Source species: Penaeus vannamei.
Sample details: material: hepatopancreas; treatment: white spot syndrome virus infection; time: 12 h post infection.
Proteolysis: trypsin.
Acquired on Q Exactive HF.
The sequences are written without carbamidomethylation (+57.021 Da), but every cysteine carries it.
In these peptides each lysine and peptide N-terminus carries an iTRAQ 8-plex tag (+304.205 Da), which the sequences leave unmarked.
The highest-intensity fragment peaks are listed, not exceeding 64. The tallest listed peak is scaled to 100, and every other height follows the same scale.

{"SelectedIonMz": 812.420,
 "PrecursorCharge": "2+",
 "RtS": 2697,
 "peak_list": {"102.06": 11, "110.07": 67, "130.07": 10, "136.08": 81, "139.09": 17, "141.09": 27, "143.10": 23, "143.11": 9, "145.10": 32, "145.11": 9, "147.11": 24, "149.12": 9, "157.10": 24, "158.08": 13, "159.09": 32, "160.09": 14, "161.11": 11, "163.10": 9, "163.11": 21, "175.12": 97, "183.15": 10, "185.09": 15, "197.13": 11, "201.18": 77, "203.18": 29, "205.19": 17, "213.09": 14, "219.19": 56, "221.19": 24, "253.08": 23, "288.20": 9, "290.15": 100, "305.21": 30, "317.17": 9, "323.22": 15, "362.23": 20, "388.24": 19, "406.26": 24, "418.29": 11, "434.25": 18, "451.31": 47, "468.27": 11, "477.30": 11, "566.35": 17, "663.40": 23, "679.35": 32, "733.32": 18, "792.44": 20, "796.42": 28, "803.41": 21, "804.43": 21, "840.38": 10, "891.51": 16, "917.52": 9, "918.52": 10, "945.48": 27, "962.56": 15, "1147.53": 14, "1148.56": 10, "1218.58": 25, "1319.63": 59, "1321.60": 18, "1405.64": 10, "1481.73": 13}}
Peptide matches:
1. TASDIVAWADDR | 99%
Mods: only the fixed ones; Molecular formula: C63[13C]7H110N19[15N]O24; Cleavages seen: 8 of 11; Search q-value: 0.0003; Precursor neutral mass: 1622.825 Da
Interpreted peaks:
Imm-W: 159.09
y1: 175.12
y2: 290.15
b1: 406.26
b2: 477.30
b4: 679.35
y6: 733.32
b5: 792.44
parent-H2O²⁺: 803.41
b6: 891.51
y8: 945.48
b7: 962.56
y10: 1147.53
y11: 1218.58